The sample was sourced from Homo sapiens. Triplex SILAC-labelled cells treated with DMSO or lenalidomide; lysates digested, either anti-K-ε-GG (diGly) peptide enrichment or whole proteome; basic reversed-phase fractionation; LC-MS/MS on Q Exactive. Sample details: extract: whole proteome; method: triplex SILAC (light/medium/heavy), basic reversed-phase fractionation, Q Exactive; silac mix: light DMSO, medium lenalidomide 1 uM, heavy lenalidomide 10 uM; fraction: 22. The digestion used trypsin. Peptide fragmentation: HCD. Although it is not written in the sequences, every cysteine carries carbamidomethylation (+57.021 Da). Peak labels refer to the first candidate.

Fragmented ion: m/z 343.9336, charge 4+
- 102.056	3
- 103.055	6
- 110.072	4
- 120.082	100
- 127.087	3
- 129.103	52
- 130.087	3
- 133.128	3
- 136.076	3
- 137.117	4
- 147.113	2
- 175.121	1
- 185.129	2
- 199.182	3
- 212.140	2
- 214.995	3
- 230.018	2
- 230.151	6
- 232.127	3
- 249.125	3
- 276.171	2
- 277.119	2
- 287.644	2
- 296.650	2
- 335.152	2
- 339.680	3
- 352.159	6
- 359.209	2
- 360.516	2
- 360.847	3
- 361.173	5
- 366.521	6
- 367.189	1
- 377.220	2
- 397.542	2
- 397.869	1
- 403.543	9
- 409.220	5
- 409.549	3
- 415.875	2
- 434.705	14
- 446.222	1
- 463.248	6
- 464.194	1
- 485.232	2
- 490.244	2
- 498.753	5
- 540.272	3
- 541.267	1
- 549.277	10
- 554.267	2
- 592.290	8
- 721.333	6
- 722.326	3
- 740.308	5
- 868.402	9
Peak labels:
147.11: y1 +K
463.25: y3 +CR
232.13: y3++
592.29: y4 +E
296.65: y4++
721.33: y5 +E
361.17: y5++
868.40: y6 +F
434.71: y6++
498.75: y7++ +K
549.28: y8++ +T
366.52: y8+++
409.22: y9+++ +K
276.17: b2 +FK
377.22: b3 +T
129.10: y1-H2O
130.09: y1-NH3
446.22: y3-NH3
287.64: y4-H2O++
490.24: y7-NH3++
540.27: y8-H2O++
359.21: b3-H2O
339.68: precursor-NH3++++
212.14: internal KT-H2O
230.15: internal KT
249.13: internal FE-CO
277.12: internal FE
102.06: immonium E
120.08: immonium F
Leading candidate: FKTKFEECRK, probability 99%
Mods: only the fixed ones; Mass error: +6.1 ppm; Cleavages seen: 8 of 9; Protein's organism: Homo sapiens; Neutral mass: 1371.705 Da